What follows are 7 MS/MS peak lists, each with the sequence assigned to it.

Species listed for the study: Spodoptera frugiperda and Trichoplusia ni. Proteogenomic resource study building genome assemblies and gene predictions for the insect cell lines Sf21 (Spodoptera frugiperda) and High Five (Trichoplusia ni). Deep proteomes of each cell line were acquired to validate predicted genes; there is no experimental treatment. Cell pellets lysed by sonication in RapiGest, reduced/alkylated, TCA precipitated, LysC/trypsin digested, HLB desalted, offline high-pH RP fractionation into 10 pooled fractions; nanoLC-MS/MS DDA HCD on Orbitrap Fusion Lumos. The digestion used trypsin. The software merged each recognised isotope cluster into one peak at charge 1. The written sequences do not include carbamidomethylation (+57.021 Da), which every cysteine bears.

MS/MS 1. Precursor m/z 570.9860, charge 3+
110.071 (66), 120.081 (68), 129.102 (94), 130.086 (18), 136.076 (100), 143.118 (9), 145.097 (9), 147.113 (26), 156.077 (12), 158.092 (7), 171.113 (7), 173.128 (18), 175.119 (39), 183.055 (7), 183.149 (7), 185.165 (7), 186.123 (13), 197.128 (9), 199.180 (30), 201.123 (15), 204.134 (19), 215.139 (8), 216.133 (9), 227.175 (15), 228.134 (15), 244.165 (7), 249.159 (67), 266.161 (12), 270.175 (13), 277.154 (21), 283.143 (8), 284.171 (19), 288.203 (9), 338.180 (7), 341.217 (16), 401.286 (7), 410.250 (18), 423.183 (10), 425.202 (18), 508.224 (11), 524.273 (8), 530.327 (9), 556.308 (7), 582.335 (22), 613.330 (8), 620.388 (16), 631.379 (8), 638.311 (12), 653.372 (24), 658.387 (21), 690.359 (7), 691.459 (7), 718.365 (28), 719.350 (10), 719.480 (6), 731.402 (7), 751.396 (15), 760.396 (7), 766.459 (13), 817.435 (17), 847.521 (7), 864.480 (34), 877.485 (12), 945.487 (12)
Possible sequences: {"RLS[+79.9663]APLVQLAGGALHK": "95%"}
Theoretical neutral mass: 1709.9342 Da
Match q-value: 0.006
Protein's organism: Spodoptera frugiperda
Annotated peaks:
mz,ion
110.071,immonium H
129.102,y(1)-H2O
130.086,y(1)-NH3
147.113,y(1)
266.161,y(2)-H2O
284.171,y(2)
341.217,LVQ internal
410.250,b(4)-H3PO4
508.224,b(4)
556.308,b(10)-H2O++
582.335,y(6)
613.330,b(12)-H2O++
620.388,b(6)-H3PO4
653.372,y(7)
718.365,b(6)
766.459,y(8)
817.435,b(7)
847.521,b(8)-H3PO4
877.485,y(9)-NH3
945.487,b(8)

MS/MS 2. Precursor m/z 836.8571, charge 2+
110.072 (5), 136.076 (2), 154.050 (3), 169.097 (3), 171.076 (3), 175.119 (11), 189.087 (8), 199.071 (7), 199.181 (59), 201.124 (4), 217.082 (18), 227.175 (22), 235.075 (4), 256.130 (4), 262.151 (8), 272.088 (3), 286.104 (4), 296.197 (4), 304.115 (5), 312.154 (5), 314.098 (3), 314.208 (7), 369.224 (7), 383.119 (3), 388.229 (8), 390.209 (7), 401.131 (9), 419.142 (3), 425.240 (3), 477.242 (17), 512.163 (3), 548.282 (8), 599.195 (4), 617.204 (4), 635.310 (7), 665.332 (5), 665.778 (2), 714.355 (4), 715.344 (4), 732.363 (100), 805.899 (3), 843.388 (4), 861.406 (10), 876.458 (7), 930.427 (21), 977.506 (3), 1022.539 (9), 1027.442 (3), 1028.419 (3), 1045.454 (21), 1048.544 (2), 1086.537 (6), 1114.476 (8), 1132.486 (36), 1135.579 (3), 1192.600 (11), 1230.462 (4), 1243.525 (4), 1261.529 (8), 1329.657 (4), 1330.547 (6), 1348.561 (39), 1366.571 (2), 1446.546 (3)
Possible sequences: {"LISESDS[+79.9663]EPSASQSR": "99%"}
Theoretical neutral mass: 1671.6989 Da
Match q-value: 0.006
Annotated peaks:
mz,ion
175.119,y(1)
189.087,SE-CO internal
199.071,SE-H2O internal
199.181,a(2)
201.124,IS internal
217.082,SE internal
227.175,b(2)
256.130,PSA internal
262.151,y(2)
286.104,SES-H2O internal
296.197,b(3)-H2O
304.115,SES internal
314.208,b(3)
390.209,y(3)
419.142,SESD internal
425.240,b(4)-H2O
477.242,y(4)
548.282,y(5)
635.310,y(6)
714.355,y(7)-H2O
715.344,y(7)-NH3
732.363,y(7)
861.406,y(8)
930.427,y(9)-H3PO4
1045.454,y(10)-H3PO4
1132.486,y(11)-H3PO4
1230.462,y(11)
1261.529,y(12)-H3PO4
1348.561,y(13)-H3PO4
1446.546,y(13)

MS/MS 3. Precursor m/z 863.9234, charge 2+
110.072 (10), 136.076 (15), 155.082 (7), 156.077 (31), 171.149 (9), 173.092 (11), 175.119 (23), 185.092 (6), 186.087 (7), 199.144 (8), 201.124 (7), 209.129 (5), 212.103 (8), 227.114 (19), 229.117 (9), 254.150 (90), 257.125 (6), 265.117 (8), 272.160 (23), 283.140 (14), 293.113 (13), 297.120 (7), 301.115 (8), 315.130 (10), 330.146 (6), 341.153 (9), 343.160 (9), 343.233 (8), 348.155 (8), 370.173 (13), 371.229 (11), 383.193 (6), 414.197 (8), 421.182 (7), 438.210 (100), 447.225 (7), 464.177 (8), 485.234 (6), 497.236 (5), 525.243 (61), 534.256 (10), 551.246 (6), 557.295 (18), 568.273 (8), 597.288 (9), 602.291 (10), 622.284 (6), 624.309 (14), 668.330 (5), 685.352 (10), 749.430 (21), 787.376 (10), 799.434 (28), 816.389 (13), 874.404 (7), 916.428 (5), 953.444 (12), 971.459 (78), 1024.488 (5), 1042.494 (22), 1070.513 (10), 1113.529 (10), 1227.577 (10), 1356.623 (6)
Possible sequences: {"ATVVENAAPSYVSPNAH": "99%"}
Theoretical neutral mass: 1725.8322 Da
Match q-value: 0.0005
Termini: one end was not made by the enzyme
Annotated peaks:
mz,ion
110.072,immonium H
136.076,immonium Y
155.082,b(2)-H2O
156.077,y(1)
171.149,VV-CO internal
173.092,b(2)
185.092,PS internal
186.087,NA internal
199.144,VV internal
201.124,TV internal
212.103,PN internal
227.114,y(2)
229.117,VE internal
254.150,b(3)-H2O
257.125,NAA internal
272.160,b(3)
283.140,PNA internal
297.120,ENA-H2O internal
315.130,ENA internal
330.146,PSY-H2O internal
341.153,y(3)
343.160,VEN internal
343.233,a(4)
348.155,PSY internal
370.173,SPNA internal
371.229,b(4)
414.197,VENA internal
421.182,y(4)-NH3
438.210,y(4)
447.225,PSYV internal
525.243,y(5)
534.256,PSYVS internal
597.288,b(6)-NH3
624.309,y(6)
668.330,b(7)-NH3
685.352,b(7)
787.376,y(7)
874.404,y(8)
953.444,y(9)-H2O
971.459,y(9)
1024.488,y(10)-H2O
1042.494,y(10)
1113.529,y(11)
1227.577,y(12)
1356.623,y(13)

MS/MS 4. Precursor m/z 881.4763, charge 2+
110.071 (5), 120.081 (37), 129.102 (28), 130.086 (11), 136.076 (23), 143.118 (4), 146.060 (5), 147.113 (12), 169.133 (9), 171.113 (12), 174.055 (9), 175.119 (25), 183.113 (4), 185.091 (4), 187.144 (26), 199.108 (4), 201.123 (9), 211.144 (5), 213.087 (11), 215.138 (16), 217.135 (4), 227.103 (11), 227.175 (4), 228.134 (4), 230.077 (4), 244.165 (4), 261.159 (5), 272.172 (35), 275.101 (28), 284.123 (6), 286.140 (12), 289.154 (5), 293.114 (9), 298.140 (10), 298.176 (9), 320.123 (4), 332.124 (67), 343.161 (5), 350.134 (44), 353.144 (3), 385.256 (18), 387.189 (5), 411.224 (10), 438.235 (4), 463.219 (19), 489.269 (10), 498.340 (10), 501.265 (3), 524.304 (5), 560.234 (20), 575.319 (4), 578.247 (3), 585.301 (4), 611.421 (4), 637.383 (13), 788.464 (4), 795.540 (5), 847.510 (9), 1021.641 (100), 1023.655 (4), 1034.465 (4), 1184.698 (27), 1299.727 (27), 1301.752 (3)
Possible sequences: {"[+27.9949]-YTGLDYPEALILLPR": "85%"}
Theoretical neutral mass: 1760.9349 Da
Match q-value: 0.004
Annotated peaks:
mz,ion
136.076,immonium Y
143.118,GL-CO internal
171.113,GL internal
175.119,y(1)
199.108,PE-CO internal
211.144,LP internal
227.103,PE internal
227.175,LI internal
272.172,y(2)
275.101,b(2)-H2O
286.140,GLD internal
293.114,b(2)
298.140,PEA internal
332.124,b(3)-H2O
350.134,b(3)
385.256,y(3)
387.189,TGLD internal
411.224,PEAL internal
463.219,b(4)
498.340,y(4)
560.234,b(5)-H2O
578.247,b(5)
611.421,y(5)
795.540,y(7)
1021.641,y(9)
1184.698,y(10)
1299.727,y(11)

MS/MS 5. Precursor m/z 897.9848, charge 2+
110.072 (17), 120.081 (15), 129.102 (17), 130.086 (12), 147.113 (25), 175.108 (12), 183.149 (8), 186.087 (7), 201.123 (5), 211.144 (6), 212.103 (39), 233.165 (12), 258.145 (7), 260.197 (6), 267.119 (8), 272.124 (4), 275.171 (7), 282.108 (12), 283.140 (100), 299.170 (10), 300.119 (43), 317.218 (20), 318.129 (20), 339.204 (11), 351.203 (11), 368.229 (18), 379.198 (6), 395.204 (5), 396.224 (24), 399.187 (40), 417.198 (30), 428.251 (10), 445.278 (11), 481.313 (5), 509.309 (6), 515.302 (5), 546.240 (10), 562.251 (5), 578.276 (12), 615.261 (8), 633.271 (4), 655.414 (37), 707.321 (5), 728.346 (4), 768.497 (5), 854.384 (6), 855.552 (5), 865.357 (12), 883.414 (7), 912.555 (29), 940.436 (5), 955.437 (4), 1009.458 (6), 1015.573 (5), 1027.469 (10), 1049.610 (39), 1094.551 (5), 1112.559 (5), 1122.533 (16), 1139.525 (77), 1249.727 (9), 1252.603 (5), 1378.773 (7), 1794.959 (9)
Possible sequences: {"[+27.9949]-TSTVESLHGSLPIQGLK": "85%"}
Theoretical neutral mass: 1793.9523 Da
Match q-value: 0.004
Annotated peaks:
mz,ion
110.072,immonium H
129.102,y(1)-H2O
130.086,y(1)-NH3
147.113,y(1)
183.149,LP-CO internal
186.087,QG internal
201.123,TV internal
211.144,LP internal
258.145,GSL internal
260.197,y(2)
299.170,IQG internal
300.119,b(3)-H2O
317.218,y(3)
318.129,b(3)
339.204,PIQ internal
395.204,SLHG internal
396.224,PIQG internal
399.187,b(4)-H2O
417.198,b(4)
428.251,y(4)-NH3
445.278,y(4)
509.309,PIQGL internal
546.240,b(5)
615.261,b(6)-H2O
633.271,b(6)
655.414,y(6)
728.346,b(7)-H2O
768.497,y(7)
883.414,b(8)
912.555,y(9)
940.436,b(9)
1009.458,b(10)-H2O
1027.469,b(10)
1049.610,y(10)
1122.533,b(11)-H2O
1249.727,y(12)
1378.773,y(13)
1794.959,prec

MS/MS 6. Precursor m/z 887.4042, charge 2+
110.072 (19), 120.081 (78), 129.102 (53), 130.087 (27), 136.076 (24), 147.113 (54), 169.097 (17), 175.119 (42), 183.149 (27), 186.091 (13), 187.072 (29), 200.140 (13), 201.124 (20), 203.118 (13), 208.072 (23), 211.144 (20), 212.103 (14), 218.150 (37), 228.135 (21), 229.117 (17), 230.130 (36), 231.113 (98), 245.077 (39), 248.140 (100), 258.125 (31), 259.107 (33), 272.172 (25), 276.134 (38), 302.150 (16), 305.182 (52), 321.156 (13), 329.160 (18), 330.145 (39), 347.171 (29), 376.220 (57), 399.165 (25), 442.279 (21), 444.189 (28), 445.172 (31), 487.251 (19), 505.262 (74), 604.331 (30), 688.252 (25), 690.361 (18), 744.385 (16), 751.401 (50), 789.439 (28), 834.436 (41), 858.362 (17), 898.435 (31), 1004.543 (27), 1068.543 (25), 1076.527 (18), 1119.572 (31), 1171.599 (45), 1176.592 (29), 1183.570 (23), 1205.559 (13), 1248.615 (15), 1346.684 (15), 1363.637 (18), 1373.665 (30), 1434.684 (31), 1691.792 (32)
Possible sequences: {"QFADEN[+0.9840]GLM[+15.9949]FVEASAK": "99%"}
Theoretical neutral mass: 1772.7927 Da
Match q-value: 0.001
Annotated peaks:
mz,ion
120.081,immonium F
129.102,y(1)-H2O
130.087,y(1)-NH3
147.113,y(1)
187.072,AD internal
200.140,y(2)-H2O
201.124,y(2)-NH3
218.150,y(2)
229.117,VE internal
245.077,DE internal
248.140,a(2)
258.125,b(2)-H2O
259.107,b(2)-NH3
276.134,b(2)
305.182,y(3)
329.160,b(3)-H2O
330.145,b(3)-NH3
347.171,b(3)
376.220,y(4)
444.189,b(4)-H2O
445.172,b(4)-NH3
487.251,y(5)-H2O
505.262,y(5)
604.331,y(6)
688.252,b(6)-H2O
751.401,y(7)
834.436,y(8)-CH4SO
858.362,b(8)-H2O
898.435,y(8)
1004.543,y(10)-CH4SO
1068.543,y(10)
1119.572,y(11)-CH4SO
1183.570,y(11)
1248.615,y(12)-CH4SO
1363.637,y(13)-CH4SO
1434.684,y(14)-CH4SO

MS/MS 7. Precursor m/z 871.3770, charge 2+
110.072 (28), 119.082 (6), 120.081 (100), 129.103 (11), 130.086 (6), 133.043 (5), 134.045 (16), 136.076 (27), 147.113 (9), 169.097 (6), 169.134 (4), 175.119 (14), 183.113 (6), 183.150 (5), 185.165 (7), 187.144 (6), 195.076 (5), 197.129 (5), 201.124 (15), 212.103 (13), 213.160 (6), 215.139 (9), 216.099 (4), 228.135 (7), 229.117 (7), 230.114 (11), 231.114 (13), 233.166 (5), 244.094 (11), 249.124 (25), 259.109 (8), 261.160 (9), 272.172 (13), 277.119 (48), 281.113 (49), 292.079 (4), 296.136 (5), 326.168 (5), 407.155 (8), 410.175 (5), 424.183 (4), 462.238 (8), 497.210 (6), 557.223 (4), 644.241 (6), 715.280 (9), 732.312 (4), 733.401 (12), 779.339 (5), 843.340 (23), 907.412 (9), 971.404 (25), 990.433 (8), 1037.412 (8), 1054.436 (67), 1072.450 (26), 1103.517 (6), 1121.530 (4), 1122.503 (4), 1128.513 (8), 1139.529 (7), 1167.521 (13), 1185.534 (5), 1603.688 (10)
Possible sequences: {"SAHNSM[+15.9949]AQQTIFEFD": "99%"}
Theoretical neutral mass: 1740.7413 Da
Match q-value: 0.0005
Termini: one end was not made by the enzyme
Annotated peaks:
mz,ion
110.072,immonium H
120.081,immonium F
134.045,y(1)
187.144,TI-CO internal
197.129,TI-H2O internal
212.103,QT-H2O internal
215.139,TI internal
230.114,QT internal
233.166,IF-CO internal
249.124,FE-CO internal
259.109,FE-H2O internal
261.160,IF internal
277.119,FE internal
281.113,y(2)
296.136,b(3)
410.175,b(4)
497.210,b(5)
557.223,y(4)
644.241,b(6)
715.280,b(7)
779.339,b(8)-CH4SO
843.340,b(8)
971.404,b(9)
1054.436,b(10)-H2O
1072.450,b(10)
1121.530,b(11)-CH4SO
1167.521,b(11)-H2O
1185.534,b(11)